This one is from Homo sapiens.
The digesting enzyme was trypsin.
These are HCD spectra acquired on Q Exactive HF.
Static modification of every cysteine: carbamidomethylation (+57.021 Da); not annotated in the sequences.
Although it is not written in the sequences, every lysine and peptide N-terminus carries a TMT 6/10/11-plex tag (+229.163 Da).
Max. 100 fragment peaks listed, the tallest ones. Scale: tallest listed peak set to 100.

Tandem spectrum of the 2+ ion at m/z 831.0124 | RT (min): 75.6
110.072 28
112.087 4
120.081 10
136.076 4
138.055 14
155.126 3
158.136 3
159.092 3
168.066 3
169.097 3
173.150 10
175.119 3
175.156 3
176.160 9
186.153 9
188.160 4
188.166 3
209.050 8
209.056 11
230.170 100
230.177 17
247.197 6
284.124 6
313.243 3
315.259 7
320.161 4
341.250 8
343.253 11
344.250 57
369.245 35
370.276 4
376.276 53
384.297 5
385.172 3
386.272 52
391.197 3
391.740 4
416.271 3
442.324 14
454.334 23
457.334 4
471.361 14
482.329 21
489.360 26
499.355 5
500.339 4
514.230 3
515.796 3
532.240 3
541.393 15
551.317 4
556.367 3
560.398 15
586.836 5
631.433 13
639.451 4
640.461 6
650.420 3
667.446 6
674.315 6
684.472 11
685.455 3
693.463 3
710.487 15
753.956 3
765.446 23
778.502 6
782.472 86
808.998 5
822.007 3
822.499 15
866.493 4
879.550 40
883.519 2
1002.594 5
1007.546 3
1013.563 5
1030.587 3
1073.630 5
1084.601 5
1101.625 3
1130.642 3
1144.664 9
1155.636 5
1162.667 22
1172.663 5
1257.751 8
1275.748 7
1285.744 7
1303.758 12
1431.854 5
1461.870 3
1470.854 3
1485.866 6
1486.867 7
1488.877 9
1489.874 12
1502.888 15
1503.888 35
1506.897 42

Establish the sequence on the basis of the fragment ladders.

A precursor at m/z 831.0124 with charge 2+ means a neutral mass of 1660.010 Da.

Stepping through the y ions from the C-terminus, beginning from water plus a proton (19.018):
y1 376.276: +357.258 = K(+229.16)
y2 489.360: +113.084 = L/I
y3 560.398: +71.038 = A
y4 631.433: +71.035 = A
y5 778.502: +147.069 = F
y6 879.550: +101.048 = T
y(n) 1162.667: +283.117 = a gap, perhaps P + W
y(n) 1275.748: +113.081 = L/I
Gap between the last y ion and the whole peptide (MH+): 385.27 = R with the terminal +229.16

b ladder from the N-terminus, baseline proton = 1.007:
b1 386.272: +385.265 = R with the terminal +229.16
b2 499.355: +113.083 = L/I
b4 667.446: +168.091 = a gap, perhaps A + P
b5 782.472: +115.026 = D
b6 883.519: +101.047 = T
b7 1030.587: +147.068 = F
b8 1101.625: +71.038 = A
b9 1172.663: +71.038 = A
b10 1285.744: +113.081 = L/I
From the last b ion to the whole peptide (MH+, less water): 357.26 = K(+229.16)

Together the steps give RL<gap 168.091>DTFAALK, with each open stretch written as its mass. L stands for leucine or isoleucine, which have the same mass.

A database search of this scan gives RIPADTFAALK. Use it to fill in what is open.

168.091 Da is PA, whose residues add up to 168.090.
Total: 1660.008 Da calculated, 1660.010 Da from the precursor.

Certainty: confident
Annotation: cleaved tag at 230.170 | b5 at 782.472 | y1 at 376.276 | b1 at 386.272 | y6 at 879.550 | y2 at 489.360 | b5-NH3 at 765.446 | y9 at 1162.667 | b2-NH3 at 482.329 | prec-NH3++ at 822.499 | y3 at 560.398 | a2 at 471.361 | y4 at 631.433 | imm(F) at 120.081 | y9-H2O at 1144.664 | y10-H2O at 1257.751 | y10 at 1275.748 | b10 at 1285.744 | internal-PAD at 284.124 | y5 at 778.502 | b4 at 667.446 | b2 at 499.355 | a7 at 1002.594 | b9++ at 586.836 | b9-NH3 at 1155.636 | a8 at 1073.630 | b8-NH3 at 1084.601 | b7-NH3 at 1013.563 | b9 at 1172.663 | b8++ at 551.317 | imm(R-NH3) at 112.087 | b5++ at 391.740 | a4 at 639.451 | internal-TFA at 320.161 | b6-NH3 at 866.493 | internal-PA at 169.097 | b8 at 1101.625 | internal-PADT at 385.172 | b4-NH3 at 650.420 | prec-H2O++ at 822.007 | internal-TFAA at 391.197 | b7++ at 515.796 | internal-PADTF at 532.240 | b7 at 1030.587 | b6 at 883.519